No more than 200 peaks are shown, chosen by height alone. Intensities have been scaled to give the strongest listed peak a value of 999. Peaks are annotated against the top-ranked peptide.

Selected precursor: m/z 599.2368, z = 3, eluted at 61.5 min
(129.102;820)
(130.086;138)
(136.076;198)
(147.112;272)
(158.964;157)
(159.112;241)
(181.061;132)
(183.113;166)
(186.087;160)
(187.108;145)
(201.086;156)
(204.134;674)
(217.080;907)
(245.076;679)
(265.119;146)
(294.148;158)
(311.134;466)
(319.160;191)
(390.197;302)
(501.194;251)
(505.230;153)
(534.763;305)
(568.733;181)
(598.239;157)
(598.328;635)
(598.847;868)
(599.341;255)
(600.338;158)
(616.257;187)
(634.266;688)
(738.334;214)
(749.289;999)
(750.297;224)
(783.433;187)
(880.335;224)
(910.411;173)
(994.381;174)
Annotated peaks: y7+ = 749.29 | a2+ = 217.08 | y1-H2O+ = 129.10 | y6+ = 634.27 | b2+ = 245.08 | y2+ = 204.13 | y4+ = 390.20 | y1+ = 147.11 | b5+ = 501.19 | y8+ = 880.34 | y7+ isotope = 750.30 | y3+ = 319.16 | y6-H2O+ = 616.26 | y9+ = 994.38 | int. GQ = 186.09 | int. AE = 201.09 | y5+ = 505.23 | y2-NH3+ = 187.11 | y1-NH3+ = 130.09
Proposed sequence: DEGQAEATNMDEDADGK [99%]
Modifications: none | Chemical formula: C68H106N20O35S | Theoretical neutral mass: 1794.6850 Da | Precursor error: +2.0 ppm | Measured neutral mass: 1794.689 Da

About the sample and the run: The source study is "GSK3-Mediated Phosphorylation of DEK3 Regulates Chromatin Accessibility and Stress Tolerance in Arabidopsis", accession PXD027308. The analysed material came from Arabidopsis thaliana. Experimental condition: material: seedling nuclei; time: 10 days old; treatment: GFP immunoprecipitation; extract: anti-GFP pull-down of cross-linked nuclear extract. Digestion was done with trypsin. Recorded with HCD fragmentation (instrument: Q Exactive).